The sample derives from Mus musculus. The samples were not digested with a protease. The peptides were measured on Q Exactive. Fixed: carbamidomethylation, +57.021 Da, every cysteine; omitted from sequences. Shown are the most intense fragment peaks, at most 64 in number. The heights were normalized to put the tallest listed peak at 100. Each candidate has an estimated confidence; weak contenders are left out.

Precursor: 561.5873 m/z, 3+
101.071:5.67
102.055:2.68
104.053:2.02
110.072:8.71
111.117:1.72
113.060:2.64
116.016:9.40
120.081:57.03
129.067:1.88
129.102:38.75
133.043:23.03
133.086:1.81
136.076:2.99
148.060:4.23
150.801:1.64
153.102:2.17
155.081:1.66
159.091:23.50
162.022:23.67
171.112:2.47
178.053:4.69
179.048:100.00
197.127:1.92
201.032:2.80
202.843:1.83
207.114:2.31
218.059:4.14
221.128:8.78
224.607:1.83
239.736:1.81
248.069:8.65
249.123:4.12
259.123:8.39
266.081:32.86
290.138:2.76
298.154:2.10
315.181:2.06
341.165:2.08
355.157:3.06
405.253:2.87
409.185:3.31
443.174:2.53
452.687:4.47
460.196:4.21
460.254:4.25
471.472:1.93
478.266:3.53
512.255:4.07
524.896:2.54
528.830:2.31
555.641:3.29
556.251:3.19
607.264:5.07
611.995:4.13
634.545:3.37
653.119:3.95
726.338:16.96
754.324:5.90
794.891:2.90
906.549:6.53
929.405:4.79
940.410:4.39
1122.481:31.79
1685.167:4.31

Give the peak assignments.
imm F = 120.081; imm C(cam) = 133.043; imm W = 159.091; y1 = 179.048; b2 = 218.059; internal-TF-CO = 221.128; y2-H2O = 248.069; internal-TF = 249.123; y2 = 266.081; internal-WK = 315.181; internal-NFF = 409.185; b4-NH3 = 443.174; b4 = 460.196; internal-KTFT = 478.266; b5 = 607.264; a6 = 726.338; b6 = 754.324; y7 = 929.405; b7 = 940.410

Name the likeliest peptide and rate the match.
GCKNFFWKTFTSC, 99%